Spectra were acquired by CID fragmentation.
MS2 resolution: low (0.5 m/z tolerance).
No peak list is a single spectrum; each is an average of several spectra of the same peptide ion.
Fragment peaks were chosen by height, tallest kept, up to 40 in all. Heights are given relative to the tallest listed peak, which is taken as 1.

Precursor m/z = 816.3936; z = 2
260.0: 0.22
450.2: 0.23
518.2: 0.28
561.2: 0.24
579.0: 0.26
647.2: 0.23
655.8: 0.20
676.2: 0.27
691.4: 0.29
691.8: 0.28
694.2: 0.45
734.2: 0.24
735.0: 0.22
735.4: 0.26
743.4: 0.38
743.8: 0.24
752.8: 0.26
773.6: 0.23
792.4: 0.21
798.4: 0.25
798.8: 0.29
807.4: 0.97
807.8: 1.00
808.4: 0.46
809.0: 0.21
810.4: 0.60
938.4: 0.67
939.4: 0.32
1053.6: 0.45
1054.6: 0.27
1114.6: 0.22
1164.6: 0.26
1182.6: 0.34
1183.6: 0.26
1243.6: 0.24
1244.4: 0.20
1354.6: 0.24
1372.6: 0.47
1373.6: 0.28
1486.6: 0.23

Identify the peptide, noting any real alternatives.
  YSAKEDKYEEEIK	99%

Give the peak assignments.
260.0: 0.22 y2
450.2: 0.23 b4
518.2: 0.28 y4
561.2: 0.24 b5-H2O
579.0: 0.26 b5
647.2: 0.23 y5
655.8: 0.20 y10^2
676.2: 0.27 b6-H2O
691.4: 0.29 y11^2
691.8: 0.28 ?
694.2: 0.45 b6
734.2: 0.24 ?
735.0: 0.22 ?
735.4: 0.26 ?
743.4: 0.38 b12^2
743.8: 0.24 ?
752.8: 0.26 ?
773.6: 0.23 ?
792.4: 0.21 y6-H2O
798.4: 0.25 ?
798.8: 0.29 ?
807.4: 0.97 precursor-H2O^2
807.8: 1.00 ?
808.4: 0.46 ?
809.0: 0.21 ?
810.4: 0.60 y6
938.4: 0.67 y7
939.4: 0.32 y7 isotope
1053.6: 0.45 y8
1054.6: 0.27 y8 isotope
1114.6: 0.22 b9
1164.6: 0.26 y9-H2O
1182.6: 0.34 y9
1183.6: 0.26 y9 isotope
1243.6: 0.24 b10
1244.4: 0.20 b10 isotope
1354.6: 0.24 b11-H2O
1372.6: 0.47 b11
1373.6: 0.28 b11 isotope
1486.6: 0.23 ?

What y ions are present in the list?
y2, y4, y5, y6, y7, y8, y9, y10 and y11.

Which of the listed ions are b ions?
b4, b5, b6, b9, b10, b11 and b12.

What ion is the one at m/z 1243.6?
The identity of the m/z 1243.6 peak is b10: the first 10 residues (YSAKEDKYEE), charge 1+.